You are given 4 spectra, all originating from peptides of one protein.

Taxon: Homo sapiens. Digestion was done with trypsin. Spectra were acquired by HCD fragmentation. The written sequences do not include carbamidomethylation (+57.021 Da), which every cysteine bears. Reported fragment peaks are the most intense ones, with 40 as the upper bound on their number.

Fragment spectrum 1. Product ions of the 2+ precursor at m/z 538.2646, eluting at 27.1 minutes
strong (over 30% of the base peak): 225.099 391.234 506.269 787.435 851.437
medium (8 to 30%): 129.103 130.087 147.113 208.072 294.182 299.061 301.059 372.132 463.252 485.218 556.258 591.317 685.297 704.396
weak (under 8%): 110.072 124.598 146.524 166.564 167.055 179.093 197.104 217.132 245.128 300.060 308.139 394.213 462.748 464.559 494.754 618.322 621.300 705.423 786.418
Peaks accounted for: y1 (147.113), y2 (294.182), y3 (391.234), y5 (591.317), y6 (704.396), y7 (851.437), y8++ (494.754), b2 (225.099), b3 (372.132), b4 (485.218), b5 (556.258), b6 (685.297), y1-H2O (129.103), y1-NH3 (130.087), y7-CH4SO (787.435), y8-CH4SO++ (462.748), b3-CH4SO (308.139), b6-CH4SO (621.300), a2 (197.104), precursor-CH4SO++ (506.269), PF-CO internal (217.132), PF internal (245.128), imm. H (110.072)
Interpretation: SHM(ox)LAEPFK - 99%

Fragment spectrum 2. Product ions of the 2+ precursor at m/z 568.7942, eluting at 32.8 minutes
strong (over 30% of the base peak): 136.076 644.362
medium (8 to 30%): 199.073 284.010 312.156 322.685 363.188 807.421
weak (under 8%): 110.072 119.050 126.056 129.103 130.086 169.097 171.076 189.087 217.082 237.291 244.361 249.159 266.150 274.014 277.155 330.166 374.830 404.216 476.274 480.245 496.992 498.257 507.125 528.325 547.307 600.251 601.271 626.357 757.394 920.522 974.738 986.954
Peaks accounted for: y3 (363.188), y4 (476.274), y5 (547.307), y6 (644.362), y6++ (322.685), y7 (807.421), y7++ (404.216), b2 (217.082), b3 (330.166), y1-H2O (129.103), y1-NH3 (130.086), y6-H2O (626.357), b2-H2O (199.073), b3-H2O (312.156), a2 (189.087), PA internal (169.097), LY-CO internal (249.159), LY internal (277.155), PALSE internal (498.257), imm. Y (136.076)
Interpretation: Q(deam)SLYPALSEK - 99%

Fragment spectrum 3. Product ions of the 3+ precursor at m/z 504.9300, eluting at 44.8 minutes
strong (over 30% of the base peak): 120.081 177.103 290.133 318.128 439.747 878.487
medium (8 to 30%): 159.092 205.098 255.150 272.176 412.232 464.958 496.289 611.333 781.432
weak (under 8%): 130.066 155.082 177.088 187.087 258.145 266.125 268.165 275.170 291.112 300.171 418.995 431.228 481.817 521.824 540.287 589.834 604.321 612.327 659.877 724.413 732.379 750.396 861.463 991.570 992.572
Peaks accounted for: y2 (275.170), y3 (412.232), y4 (540.287), y5 (611.333), y6 (724.413), y7 (781.432), y8 (878.487), y8++ (439.747), y9 (991.570), y9++ (496.289), b2 (205.098), y2-NH3 (258.145), y8-NH3 (861.463), y8-NH3++ (431.228), b2-H2O (187.087), b3-H2O (318.128), a2 (177.103), PG internal (155.082), QH internal (266.125), LPG internal (268.165), WL-CO internal (272.176), WL internal (300.171), PGLAQH internal (604.321), imm. F (120.081), imm. W (159.092), y9 iso1 (992.572)
Interpretation: GFMWLPGLAQHQK - 99%

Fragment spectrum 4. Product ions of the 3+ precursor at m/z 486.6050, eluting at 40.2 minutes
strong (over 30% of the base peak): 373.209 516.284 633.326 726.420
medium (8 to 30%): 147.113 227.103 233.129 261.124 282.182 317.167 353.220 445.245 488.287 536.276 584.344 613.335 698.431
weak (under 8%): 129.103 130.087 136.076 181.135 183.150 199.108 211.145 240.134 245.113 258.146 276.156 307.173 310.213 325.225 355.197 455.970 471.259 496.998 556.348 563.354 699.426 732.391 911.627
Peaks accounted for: y1 (147.113), y2 (276.156), y3 (373.209), y4 (536.276), y5 (633.326), y5++ (317.167), y6 (732.391), b2 (261.124), b4 (445.245), b5 (516.284), b6 (613.335), b7 (726.420), y1-H2O (129.103), y1-NH3 (130.087), y2-H2O (258.146), y3-H2O (355.197), a2 (233.129), a5 (488.287), PI-CO internal (183.150), PE-CO internal (199.108), PI internal (211.145), PE internal (227.103), AAP internal (240.134), PIA internal (282.182), PLV internal (310.213), PIAA internal (353.220), PIAAPL internal (563.354), imm. Y (136.076)
Interpretation: YPIAAPLVPYPEK - 99%

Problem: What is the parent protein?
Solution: Zinc finger protein 597 (ZNF597, Q96LX8).

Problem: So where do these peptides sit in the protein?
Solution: YPIAAPLVPYPEK (80-92), GFMWLPGLAQHQK (248-260), QSLYPALSEK (307-316), SHMLAEPFK (390-398).

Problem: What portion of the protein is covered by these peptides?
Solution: The covered part amounts to 45 of 424 residues (11%).